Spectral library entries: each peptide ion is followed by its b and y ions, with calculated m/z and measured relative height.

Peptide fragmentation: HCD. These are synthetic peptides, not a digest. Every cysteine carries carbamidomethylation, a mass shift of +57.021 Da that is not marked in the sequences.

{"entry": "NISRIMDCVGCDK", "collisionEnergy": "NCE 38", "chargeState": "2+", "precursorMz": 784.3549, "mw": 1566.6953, "mz": [147.113, 228.134, 262.140, 422.170, 471.267, 479.192, 578.260, 715.392, 738.291, 830.419, 853.318, 990.450, 1089.518, 1097.442, 1146.539, 1421.597], "intensity": [46, 20, 48, 27, 16, 63, 7, 7, 23, 100, 5, 35, 5, 5, 24, 7], "annotation": ["y1", "b2", "y2", "y3", "b4", "y4", "y5", "b6", "y6", "b7", "y7", "b8", "b9", "y9", "b10", "b12"]}

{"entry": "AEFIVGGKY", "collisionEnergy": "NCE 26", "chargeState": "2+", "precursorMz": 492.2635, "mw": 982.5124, "mz": [182.081, 201.087, 310.176, 348.155, 367.198, 392.224, 424.219, 461.239, 523.287, 560.308, 617.329, 636.372, 783.440, 802.446, 912.483], "intensity": [13, 72, 5, 56, 9, 13, 61, 24, 100, 7, 1, 47, 94, 4, 5], "annotation": ["y1", "b2", "y2", "b3", "y3", "y7²⁺", "y4", "b4", "y5", "b5", "b6", "y6", "y7", "b8", "y8"]}

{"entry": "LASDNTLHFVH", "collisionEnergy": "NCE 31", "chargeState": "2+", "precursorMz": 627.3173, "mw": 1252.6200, "mz": [156.077, 185.128, 255.145, 272.160, 387.187, 402.214, 434.227, 491.741, 535.257, 539.273, 570.775, 602.278, 652.357, 715.362, 753.404, 852.421, 867.447, 982.474, 999.489, 1069.506, 1098.558, 1140.543], "intensity": [100, 39, 12, 7, 5, 17, 7, 7, 41, 27, 26, 3, 11, 2, 8, 6, 10, 8, 5, 25, 11, 7], "annotation": ["y1", "b2", "y2", "b3", "b4", "y3", "y7²⁺", "y8²⁺", "y9²⁺", "y4", "y10²⁺", "b6", "y5", "b7", "y6", "b8", "y7", "y8", "b9", "y9", "b10", "y10"]}